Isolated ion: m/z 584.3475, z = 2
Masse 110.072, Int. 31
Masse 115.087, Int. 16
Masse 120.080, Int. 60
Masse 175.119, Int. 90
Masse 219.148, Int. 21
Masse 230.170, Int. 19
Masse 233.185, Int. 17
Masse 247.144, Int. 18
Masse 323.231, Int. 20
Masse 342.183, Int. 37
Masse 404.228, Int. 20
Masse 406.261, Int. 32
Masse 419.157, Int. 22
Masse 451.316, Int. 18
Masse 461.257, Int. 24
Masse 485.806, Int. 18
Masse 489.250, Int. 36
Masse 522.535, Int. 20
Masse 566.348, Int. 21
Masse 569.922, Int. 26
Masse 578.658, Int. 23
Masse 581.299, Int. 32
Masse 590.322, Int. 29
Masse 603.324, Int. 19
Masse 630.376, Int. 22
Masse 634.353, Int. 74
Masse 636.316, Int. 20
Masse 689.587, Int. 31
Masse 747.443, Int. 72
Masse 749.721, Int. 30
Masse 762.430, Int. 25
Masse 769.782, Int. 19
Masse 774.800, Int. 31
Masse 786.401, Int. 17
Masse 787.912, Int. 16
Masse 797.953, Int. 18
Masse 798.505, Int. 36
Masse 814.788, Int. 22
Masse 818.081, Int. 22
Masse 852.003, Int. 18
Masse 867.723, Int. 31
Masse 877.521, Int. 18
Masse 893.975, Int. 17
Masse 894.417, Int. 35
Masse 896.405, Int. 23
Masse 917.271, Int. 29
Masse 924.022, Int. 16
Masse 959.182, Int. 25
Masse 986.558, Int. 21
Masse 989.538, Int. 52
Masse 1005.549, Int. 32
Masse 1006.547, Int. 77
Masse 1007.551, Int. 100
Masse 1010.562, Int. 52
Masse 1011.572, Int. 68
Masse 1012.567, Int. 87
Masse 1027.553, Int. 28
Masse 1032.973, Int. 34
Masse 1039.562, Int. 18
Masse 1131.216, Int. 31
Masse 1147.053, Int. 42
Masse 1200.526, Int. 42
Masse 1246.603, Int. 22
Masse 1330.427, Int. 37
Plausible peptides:
1. [TMTpro]-TPMLFVR 80%
Measured neutral mass: 1166.680 Da
Identified fragments:
m/z 120.08: imm. F
m/z 175.12: y1
m/z 404.23: y3-NH3
m/z 406.26: b1
m/z 634.35: b3
m/z 747.44: b4
m/z 762.43: y6

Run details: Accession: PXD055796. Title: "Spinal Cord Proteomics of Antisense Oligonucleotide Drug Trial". organism=Homo sapiens. Sample details: run type: fraction series; material: spinal cord tissue; extract: high-pH reversed-phase peptide fraction; fraction: 23. Digestion of the proteins employed trypsin. Mass spectrometer Orbitrap Astral, fragmentation HCD.